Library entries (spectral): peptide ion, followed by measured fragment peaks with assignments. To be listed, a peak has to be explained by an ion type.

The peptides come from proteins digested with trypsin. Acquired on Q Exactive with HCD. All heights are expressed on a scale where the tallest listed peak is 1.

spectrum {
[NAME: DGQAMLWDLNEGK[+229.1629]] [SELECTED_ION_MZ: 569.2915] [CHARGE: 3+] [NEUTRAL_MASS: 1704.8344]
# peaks
101.07 = 0.29 imm Q
102.06 = 0.17 imm E
104.05 = 0.06 imm M
145.06 = 0.07 a2
159.09 = 0.53 imm W
173.06 = 0.16 b2
175.09 = 0.07 AM-CO internal
186.09 = 0.08 GQ internal
201.13 = 0.22 DL-CO internal
203.09 = 0.12 AM internal
216.10 = 0.05 NE-CO internal
217.14 = 0.12 ML-CO internal
229.12 = 0.05 DL internal
230.17 = 0.42 cleaved tag
244.10 = 0.07 NE internal
245.13 = 0.06 ML internal
272.18 = 0.08 LW-CO internal
283.11 = 0.13 b3-H2O
300.17 = 0.07 LW internal
301.12 = 0.26 b3
354.15 = 0.06 b4-H2O
372.16 = 0.23 b4
376.28 = 0.49 y1
415.20 = 0.14 LWD internal
433.30 = 1.00 y2
544.34 = 0.11 y3-H2O
562.35 = 0.46 y3
659.36 = 0.18 y4-NH3
676.39 = 0.30 y4
772.45 = 0.08 y5-NH3
789.47 = 0.10 y5
887.47 = 0.10 y6-NH3
904.50 = 0.08 y6
}
Estimated confidence: 0.99

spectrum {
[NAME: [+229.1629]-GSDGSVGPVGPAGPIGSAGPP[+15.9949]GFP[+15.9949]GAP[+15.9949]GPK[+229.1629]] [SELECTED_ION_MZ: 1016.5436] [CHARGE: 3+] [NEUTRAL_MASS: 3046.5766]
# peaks
143.08 = 0.03 P[+15.9949]G-CO internal
155.08 = 0.16 GP internal
171.08 = 0.13 P[+15.9949]G internal
226.12 = 0.10 GPA internal
230.17 = 0.13 cleaved tag
242.12 = 0.07 P[+15.9949]GA internal
268.13 = 0.08 GPP[+15.9949] internal
268.17 = 0.06 GPI internal
283.14 = 0.04 GPAG internal
318.15 = 0.06 P[+15.9949]GF internal
322.21 = 0.08 y4^2
325.15 = 0.04 GPP[+15.9949]G internal
374.23 = 0.06 b2
376.28 = 0.03 y1
415.20 = 0.10 PP[+15.9949]GF internal
436.26 = 0.03 PAGPI internal
442.76 = 0.08 y7^2
473.33 = 0.20 y2
479.27 = 0.04 PVGPAG internal
489.26 = 0.60 b3
493.28 = 0.05 PAGPIG internal
530.35 = 0.08 y3
546.28 = 0.04 b4
601.33 = 0.03 y10^2
605.31 = 0.03 a5
633.31 = 0.10 b5
643.40 = 1.00 y4
649.86 = 0.36 y11^2
704.38 = 0.10 a6
714.37 = 0.05 b6-H2O
714.44 = 0.08 y5
732.38 = 0.17 b6
771.46 = 0.05 y6
789.40 = 0.22 b7
884.51 = 0.71 y7
957.53 = 0.14 a9
985.52 = 0.27 b9
1031.58 = 0.03 y8
1042.55 = 0.20 b10
1088.60 = 0.04 y9
1182.64 = 0.04 a12
1201.65 = 0.10 y10
1210.64 = 0.10 b12
1267.66 = 0.10 b13
1298.71 = 0.10 y11
1355.73 = 0.06 y12
}
Estimated confidence: 0.90